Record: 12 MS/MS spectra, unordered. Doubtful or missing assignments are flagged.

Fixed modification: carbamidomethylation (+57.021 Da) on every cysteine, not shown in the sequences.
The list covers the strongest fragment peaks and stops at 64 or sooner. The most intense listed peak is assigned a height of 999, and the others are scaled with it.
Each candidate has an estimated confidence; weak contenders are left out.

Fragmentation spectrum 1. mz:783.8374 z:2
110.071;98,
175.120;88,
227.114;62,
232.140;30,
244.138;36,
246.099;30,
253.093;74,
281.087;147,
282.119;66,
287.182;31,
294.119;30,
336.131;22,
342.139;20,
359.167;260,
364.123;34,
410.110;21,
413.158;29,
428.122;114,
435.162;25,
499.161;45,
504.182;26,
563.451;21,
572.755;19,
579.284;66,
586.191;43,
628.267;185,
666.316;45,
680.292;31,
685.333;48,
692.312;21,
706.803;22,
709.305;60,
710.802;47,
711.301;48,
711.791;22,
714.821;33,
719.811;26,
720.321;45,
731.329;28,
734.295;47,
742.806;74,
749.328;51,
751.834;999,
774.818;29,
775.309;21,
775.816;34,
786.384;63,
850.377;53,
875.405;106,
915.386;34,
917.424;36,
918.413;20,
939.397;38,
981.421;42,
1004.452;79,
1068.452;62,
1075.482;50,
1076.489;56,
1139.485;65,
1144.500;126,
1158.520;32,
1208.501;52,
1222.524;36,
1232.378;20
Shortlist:
  SRDPGDSAEMM(+15.99)QAR 0.45
  SRDPGDSAEM(+15.99)MQAR 0.45
Precursor neutral mass: 1565.660 Da
Labelled peaks (best match): 175.120 y(1)+, 227.114 b(2)-NH3+, 244.138 b(2)+, 342.139 b(3)-NH3+, 359.167 b(3)+, 628.267 b(6)+, 751.834 precursor-CH4SO++, 774.818 precursor-H2O++, 775.309 precursor-NH3++, 775.816 precursor-NH3++ M+1, 875.405 y(8)-CH4SO+, 915.386 b(9)+, 939.397 y(8)+, 1144.500 y(11)-CH4SO+, 1208.501 y(11)+

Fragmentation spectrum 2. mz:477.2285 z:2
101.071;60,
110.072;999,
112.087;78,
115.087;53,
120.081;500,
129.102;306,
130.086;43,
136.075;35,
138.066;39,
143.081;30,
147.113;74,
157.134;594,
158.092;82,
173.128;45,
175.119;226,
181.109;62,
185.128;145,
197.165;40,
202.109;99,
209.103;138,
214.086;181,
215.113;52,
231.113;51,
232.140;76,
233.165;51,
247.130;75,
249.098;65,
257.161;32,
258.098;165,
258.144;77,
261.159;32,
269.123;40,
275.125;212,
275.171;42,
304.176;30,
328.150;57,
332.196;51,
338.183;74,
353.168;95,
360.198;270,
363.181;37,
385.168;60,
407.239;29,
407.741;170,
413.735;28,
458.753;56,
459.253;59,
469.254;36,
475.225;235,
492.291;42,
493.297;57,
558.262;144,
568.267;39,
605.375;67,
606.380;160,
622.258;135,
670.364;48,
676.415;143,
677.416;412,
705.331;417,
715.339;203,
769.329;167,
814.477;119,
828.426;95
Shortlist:
  AIFM(+15.99)DQGR 0.99
Precursor mass error: -1.3 ppm; Intensity explained: 43%; Precursor neutral mass: 952.442 Da
Labelled peaks: 101.071 immonium Q, 112.087 immonium R-NH3, 120.081 immonium F, 157.134 a(2)+, 158.092 y(1)-NH3+, 175.119 y(1)+, 185.128 b(2)+, 215.113 y(2)-NH3+, 232.140 y(2)+, 332.196 b(3)+, 353.168 y(6)-CH4SO++, 360.198 y(3)+, 385.168 y(6)++, 475.225 y(4)+, 558.262 y(5)-CH4SO+, 622.258 y(5)+, 705.331 y(6)-CH4SO+, 715.339 b(7)-CH4SO+, 769.329 y(6)+

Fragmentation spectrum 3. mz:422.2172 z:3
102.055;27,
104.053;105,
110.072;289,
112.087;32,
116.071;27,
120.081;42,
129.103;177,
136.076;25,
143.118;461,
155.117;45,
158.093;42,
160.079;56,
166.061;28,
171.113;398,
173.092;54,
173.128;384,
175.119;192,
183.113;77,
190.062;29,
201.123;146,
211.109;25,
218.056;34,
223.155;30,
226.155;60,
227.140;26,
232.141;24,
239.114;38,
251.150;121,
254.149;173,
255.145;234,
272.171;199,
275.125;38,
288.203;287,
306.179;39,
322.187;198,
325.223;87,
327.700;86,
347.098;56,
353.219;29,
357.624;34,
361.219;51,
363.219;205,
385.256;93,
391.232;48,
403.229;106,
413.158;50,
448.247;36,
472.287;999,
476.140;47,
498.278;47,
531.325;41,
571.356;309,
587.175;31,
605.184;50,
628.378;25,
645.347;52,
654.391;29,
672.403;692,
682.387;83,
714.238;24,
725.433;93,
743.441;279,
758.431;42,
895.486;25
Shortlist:
  MTHHLFHSVR 0.90
Precursor mass error: +0.2 ppm; Intensity explained: 12%; Precursor neutral mass: 1263.630 Da
Labelled peaks: 104.053 immonium M, 110.072 immonium H, 112.087 immonium R-NH3, 120.081 immonium F, 158.093 y(1)-NH3+, 175.119 y(1)+, 361.219 y(3)+, 448.247 y(7)++, 498.278 y(4)+, 645.347 y(5)+, 758.431 y(6)+, 895.486 y(7)+

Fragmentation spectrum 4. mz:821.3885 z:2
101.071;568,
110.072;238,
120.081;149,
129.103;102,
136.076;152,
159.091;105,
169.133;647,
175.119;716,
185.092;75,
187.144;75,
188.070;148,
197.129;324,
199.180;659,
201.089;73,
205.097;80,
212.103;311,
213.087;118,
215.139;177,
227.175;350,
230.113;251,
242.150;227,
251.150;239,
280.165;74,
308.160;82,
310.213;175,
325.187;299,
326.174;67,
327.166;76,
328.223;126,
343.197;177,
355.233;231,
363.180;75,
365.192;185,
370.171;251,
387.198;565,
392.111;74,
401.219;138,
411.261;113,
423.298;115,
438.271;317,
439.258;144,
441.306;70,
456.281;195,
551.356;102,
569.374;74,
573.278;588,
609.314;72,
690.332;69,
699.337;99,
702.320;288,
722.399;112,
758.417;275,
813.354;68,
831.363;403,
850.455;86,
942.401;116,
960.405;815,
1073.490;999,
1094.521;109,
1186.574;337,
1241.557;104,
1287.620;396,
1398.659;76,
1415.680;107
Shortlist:
  LHNPFLQDEM(+15.99)PVW 0.90
Precursor mass error: -2.0 ppm; Intensity explained: 15%; Precursor neutral mass: 1640.762 Da
Labelled peaks: 101.071 immonium Q, 110.072 immonium H, 120.081 immonium F, 159.091 immonium W, 205.097 y(1)+, 251.150 b(2)+, 365.192 b(3)+, 401.219 y(3)+, 609.314 b(5)+, 722.399 b(6)+, 850.455 b(7)+, 1094.521 b(9)+, 1241.557 b(10)+

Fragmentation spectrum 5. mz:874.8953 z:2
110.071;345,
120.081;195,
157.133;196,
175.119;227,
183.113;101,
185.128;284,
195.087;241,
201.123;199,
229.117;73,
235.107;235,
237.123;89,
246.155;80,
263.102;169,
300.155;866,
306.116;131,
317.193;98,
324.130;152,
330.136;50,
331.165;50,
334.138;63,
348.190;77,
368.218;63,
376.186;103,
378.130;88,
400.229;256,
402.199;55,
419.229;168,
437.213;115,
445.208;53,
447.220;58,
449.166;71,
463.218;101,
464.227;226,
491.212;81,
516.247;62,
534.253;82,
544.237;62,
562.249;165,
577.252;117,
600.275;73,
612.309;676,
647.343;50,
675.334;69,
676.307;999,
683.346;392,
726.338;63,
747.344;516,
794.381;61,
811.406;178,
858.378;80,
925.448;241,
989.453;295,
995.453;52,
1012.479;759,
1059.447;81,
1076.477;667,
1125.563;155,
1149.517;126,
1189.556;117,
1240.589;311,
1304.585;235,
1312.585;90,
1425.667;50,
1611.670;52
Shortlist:
  HGELYCIGLEGCGQR 0.90
Precursor mass error: -0.6 ppm; Intensity explained: 14%; Precursor neutral mass: 1747.776 Da
Labelled peaks: 110.071 immonium H, 175.119 y(1)+, 195.087 b(2)+, 306.116 b(3)-H2O+, 324.130 b(3)+, 437.213 b(4)+, 577.252 y(5)+, 600.275 b(5)+, 858.378 y(8)-H2O+, 1149.517 y(10)+, 1312.585 y(11)+, 1425.667 y(12)+

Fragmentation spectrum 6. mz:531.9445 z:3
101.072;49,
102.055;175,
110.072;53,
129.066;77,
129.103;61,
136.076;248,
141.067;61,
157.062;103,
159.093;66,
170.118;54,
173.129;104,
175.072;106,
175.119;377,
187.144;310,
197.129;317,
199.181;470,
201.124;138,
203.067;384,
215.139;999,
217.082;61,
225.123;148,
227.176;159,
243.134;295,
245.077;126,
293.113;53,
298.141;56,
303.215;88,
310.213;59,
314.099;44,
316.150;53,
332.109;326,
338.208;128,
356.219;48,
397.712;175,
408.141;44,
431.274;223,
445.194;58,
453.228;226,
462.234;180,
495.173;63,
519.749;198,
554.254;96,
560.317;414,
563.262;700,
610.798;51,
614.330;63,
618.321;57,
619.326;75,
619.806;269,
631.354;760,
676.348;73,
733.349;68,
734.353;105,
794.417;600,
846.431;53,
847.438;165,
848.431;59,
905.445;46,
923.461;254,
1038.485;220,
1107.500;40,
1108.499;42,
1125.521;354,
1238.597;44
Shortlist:
  ELLLSDEYAEQKR 0.99
Precursor mass error: +4.4 ppm; Intensity explained: 85%; Precursor neutral mass: 1592.812 Da
Labelled peaks: 101.072 immonium Q, 102.055 a(1)+, 136.076 immonium Y, 173.129 LS-CO internal, 175.072 SD-CO internal, 175.119 y(1)+, 199.181 LL-CO internal, 201.124 LS internal, 203.067 SD internal, 215.139 a(2)+, 217.082 DE-CO internal, 225.123 b(2)-H2O+, 227.176 LL internal, 243.134 b(2)+, 245.077 DE internal, 293.113 EY internal, 298.141 LSD-H2O internal, 303.215 y(2)+, 314.099 SDE-H2O internal, 316.150 LSD internal, 332.109 SDE internal, 338.208 b(3)-H2O+, 356.219 b(3)+, 397.712 y(6)++, 408.141 DEY internal, 431.274 y(3)+, 445.194 LSDE internal, 453.228 y(7)-H2O++, 462.234 y(7)++, 495.173 SDEY internal, 519.749 y(8)++, 554.254 y(9)-H2O++, 560.317 y(4)+, 563.262 y(9)++, 610.798 y(10)-H2O++, 614.330 y(5)-NH3+, 619.806 y(10)++, 631.354 y(5)+, 676.348 y(11)++, 794.417 y(6)+, 905.445 y(7)-H2O+, 923.461 y(7)+, 1038.485 y(8)+, 1107.500 y(9)-H2O+, 1108.499 y(9)-NH3+, 1125.521 y(9)+, 1238.597 y(10)+

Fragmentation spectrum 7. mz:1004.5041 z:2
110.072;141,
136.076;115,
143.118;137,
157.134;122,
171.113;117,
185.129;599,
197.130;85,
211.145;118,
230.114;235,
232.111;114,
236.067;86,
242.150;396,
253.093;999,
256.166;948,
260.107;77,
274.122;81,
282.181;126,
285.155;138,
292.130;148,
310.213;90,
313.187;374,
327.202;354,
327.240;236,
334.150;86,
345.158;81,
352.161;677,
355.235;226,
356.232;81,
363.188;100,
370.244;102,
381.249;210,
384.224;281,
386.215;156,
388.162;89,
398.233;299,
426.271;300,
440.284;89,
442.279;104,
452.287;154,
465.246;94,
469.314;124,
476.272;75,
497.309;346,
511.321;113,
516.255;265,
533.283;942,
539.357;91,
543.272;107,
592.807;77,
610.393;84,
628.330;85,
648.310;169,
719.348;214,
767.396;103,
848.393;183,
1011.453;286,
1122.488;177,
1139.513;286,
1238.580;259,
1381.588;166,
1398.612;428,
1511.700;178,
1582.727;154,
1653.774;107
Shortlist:
  DHVLSNLDAYLYQLSEK 0.90
Precursor mass error: -0.6 ppm; Intensity explained: 18%; Precursor neutral mass: 2006.994 Da
Labelled peaks: 110.072 immonium H, 136.076 immonium Y, 253.093 b(2)+, 334.150 b(3)-H2O+, 352.161 b(3)+, 363.188 y(3)+, 465.246 b(4)+, 476.272 y(4)+, 648.310 b(6)-H2O+, 767.396 y(6)+

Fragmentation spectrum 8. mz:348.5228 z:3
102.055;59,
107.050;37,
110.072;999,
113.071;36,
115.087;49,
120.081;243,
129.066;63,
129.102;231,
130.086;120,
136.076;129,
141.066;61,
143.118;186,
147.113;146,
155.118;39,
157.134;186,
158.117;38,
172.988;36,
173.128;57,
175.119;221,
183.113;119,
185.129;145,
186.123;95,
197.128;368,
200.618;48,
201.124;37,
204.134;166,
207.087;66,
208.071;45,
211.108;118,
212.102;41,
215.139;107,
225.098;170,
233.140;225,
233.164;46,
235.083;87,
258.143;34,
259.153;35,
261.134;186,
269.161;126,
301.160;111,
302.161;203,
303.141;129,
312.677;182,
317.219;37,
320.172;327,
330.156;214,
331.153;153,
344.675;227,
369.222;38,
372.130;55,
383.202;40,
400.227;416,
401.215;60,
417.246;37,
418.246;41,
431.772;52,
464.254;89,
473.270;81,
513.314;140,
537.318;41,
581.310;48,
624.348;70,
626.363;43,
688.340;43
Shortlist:
  ELLSHM(+15.99)IGK 0.99
Precursor mass error: -1.5 ppm; Intensity explained: 36%; Precursor neutral mass: 1042.547 Da
Labelled peaks: 102.055 a(1)+, 110.072 immonium H, 129.102 y(1)-H2O+, 130.086 y(1)-NH3+, 147.113 y(1)+, 186.123 y(2)-H2O+, 204.134 y(2)+, 215.139 a(2)+, 269.161 y(5)-CH4SO++, 301.160 y(5)++, 312.677 y(6)-CH4SO++, 317.219 y(3)+, 344.675 y(6)++, 369.222 y(7)-CH4SO++, 401.215 y(7)++, 464.254 y(4)+, 537.318 y(5)-CH4SO+, 624.348 y(6)-CH4SO+, 688.340 y(6)+

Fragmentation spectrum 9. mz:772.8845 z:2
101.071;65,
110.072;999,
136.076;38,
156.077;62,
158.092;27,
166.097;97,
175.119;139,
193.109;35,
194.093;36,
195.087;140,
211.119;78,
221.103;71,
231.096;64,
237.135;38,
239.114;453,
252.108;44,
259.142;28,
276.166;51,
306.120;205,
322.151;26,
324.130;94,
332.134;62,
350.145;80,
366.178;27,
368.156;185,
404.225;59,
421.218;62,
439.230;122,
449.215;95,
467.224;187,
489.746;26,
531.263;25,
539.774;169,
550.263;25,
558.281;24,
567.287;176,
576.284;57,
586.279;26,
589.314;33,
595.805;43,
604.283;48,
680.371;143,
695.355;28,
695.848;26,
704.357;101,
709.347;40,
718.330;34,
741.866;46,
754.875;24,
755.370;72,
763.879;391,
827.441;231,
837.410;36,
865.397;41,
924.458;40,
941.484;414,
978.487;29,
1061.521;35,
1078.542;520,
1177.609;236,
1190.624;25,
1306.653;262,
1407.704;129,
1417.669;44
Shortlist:
  HTEVHNFIYQTR 0.99
Precursor mass error: +0.8 ppm; Intensity explained: 84%; Precursor neutral mass: 1543.754 Da
Labelled peaks: 101.071 immonium Q, 110.072 immonium H, 136.076 immonium Y, 158.092 y(1)-NH3+, 175.119 y(1)+, 211.119 a(2)+, 221.103 b(2)-H2O+, 231.096 TE internal, 237.135 VH internal, 239.114 b(2)+, 252.108 HN internal, 259.142 y(2)-NH3+, 276.166 y(2)+, 350.145 b(3)-H2O+, 366.178 EVH internal, 368.156 b(3)+, 404.225 y(3)+, 439.230 a(4)+, 449.215 b(4)-H2O+, 467.224 b(4)+, 489.746 b(8)++, 531.263 y(8)-NH3++, 539.774 y(8)++, 550.263 y(4)-NH3+, 567.287 y(4)+, 576.284 a(5)+, 586.279 b(5)-H2O+, 589.314 y(9)++, 604.283 b(5)+, 680.371 y(5)+, 695.355 y(11)-H2O++, 704.357 y(11)++, 718.330 b(6)+, 763.879 precursor-H2O++, 827.441 y(6)+, 865.397 b(7)+, 924.458 y(7)-NH3+, 941.484 y(7)+, 978.487 b(8)+, 1061.521 y(8)-NH3+, 1078.542 y(8)+, 1177.609 y(9)+, 1306.653 y(10)+, 1407.704 y(11)+

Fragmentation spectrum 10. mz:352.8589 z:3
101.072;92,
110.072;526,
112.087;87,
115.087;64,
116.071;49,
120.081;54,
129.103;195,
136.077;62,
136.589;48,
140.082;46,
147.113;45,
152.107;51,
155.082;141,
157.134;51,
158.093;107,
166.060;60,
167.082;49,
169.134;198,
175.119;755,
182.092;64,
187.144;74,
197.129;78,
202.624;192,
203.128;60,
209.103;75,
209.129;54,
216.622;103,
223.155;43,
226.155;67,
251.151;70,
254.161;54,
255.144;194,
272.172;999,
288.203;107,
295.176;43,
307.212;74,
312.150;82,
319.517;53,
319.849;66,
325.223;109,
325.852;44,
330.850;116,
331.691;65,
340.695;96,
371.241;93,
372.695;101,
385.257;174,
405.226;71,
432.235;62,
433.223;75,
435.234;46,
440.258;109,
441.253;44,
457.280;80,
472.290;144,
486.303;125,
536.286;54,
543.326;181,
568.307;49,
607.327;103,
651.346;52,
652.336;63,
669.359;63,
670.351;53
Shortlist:
  QALHATM(+15.99)LR 0.99
Precursor mass error: +0.3 ppm; Intensity explained: 38%; Precursor neutral mass: 1055.555 Da
Labelled peaks: 101.072 a(1)+, 110.072 immonium H, 112.087 immonium R-NH3, 158.093 y(1)-NH3+, 175.119 y(1)+, 182.092 b(2)-H2O+, 216.622 b(4)-H2O++, 288.203 y(2)+, 295.176 b(3)-H2O+, 340.695 y(6)-CH4SO++, 371.241 y(3)-CH4SO+, 372.695 y(6)++, 432.235 b(4)-H2O+, 433.223 b(4)-NH3+, 435.234 y(3)+, 472.290 y(4)-CH4SO+, 536.286 y(4)+, 543.326 y(5)-CH4SO+, 607.327 y(5)+

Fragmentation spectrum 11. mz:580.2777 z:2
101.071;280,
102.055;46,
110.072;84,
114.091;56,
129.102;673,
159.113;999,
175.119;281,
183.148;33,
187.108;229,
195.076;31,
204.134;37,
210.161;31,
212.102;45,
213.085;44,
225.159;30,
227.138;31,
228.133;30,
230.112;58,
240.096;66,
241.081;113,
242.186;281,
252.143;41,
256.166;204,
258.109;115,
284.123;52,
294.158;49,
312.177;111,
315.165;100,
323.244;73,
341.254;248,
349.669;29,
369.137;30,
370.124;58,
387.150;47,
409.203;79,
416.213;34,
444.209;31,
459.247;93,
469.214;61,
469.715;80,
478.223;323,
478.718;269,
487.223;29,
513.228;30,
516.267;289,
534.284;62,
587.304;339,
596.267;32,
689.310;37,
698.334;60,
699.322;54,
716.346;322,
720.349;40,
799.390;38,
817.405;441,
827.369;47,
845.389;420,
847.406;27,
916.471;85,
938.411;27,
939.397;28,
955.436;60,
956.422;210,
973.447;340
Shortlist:
  SVQEEAGFHR 0.99
Precursor mass error: -0.8 ppm; Intensity explained: 63%; Precursor neutral mass: 1158.541 Da
Labelled peaks: 101.071 immonium Q, 102.055 immonium E, 110.072 immonium H, 159.113 a(2)+, 175.119 y(1)+, 187.108 b(2)+, 228.133 VQ internal, 230.112 QE-CO internal, 240.096 QE-H2O internal, 258.109 QE internal, 294.158 y(5)++, 312.177 y(2)+, 315.165 b(3)+, 349.669 y(6)-H2O++, 369.137 QEE-H2O internal, 387.150 QEE internal, 416.213 a(4)+, 444.209 b(4)+, 459.247 y(3)+, 478.223 y(8)-H2O++, 478.718 y(8)-NH3++, 487.223 y(8)++, 516.267 y(4)+, 587.304 y(5)+, 698.334 y(6)-H2O+, 699.322 y(6)-NH3+, 716.346 y(6)+, 845.389 y(7)+, 955.436 y(8)-H2O+, 956.422 y(8)-NH3+, 973.447 y(8)+

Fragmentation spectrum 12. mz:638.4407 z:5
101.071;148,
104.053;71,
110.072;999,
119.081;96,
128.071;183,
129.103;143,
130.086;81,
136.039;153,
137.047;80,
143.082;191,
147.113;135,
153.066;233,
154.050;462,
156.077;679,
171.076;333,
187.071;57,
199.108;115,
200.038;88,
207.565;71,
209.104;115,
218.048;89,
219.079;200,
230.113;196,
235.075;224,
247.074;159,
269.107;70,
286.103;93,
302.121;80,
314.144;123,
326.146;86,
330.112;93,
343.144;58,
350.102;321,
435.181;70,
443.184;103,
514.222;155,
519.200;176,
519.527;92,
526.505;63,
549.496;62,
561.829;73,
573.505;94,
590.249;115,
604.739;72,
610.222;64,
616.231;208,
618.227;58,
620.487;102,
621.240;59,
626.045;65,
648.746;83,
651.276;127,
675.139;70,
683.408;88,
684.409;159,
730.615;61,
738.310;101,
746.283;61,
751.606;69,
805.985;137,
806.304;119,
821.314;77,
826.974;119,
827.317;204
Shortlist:
  SM(+15.99)DMTQPEGEHSAHEGMEGM(+15.99)DMSHAESAH 0.30
  SM(+15.99)DMTQPEGEHSAHEGM(+15.99)EGMDMSHAESAH 0.25
  SM(+15.99)DM(+15.99)TQPEGEHSAHEGMEGMDMSHAESAH 0.15
  SM(+15.99)DMTQPEGEHSAHEGMEGMDM(+15.99)SHAESAH 0.05
Precursor neutral mass: 3187.167 Da
Labelled peaks (best match): 101.071 immonium Q, 104.053 immonium M, 110.072 immonium H, 156.077 y(1)+, 171.076 b(2)-CH4SO+, 209.104 y(2)-H2O+, 235.075 b(2)+, 286.103 b(3)-CH4SO+, 314.144 y(3)+, 326.146 y(6)++, 350.102 b(3)+, 435.181 y(8)++, 443.184 y(4)+, 514.222 y(5)+, 621.240 b(11)-H2O++, 651.276 y(6)+, 738.310 y(7)+, 751.606 y(21)+++, 826.974 y(23)+++

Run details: Digestion was done with trypsin. Spectra were acquired by HCD fragmentation; the instrument was Q Exactive HF.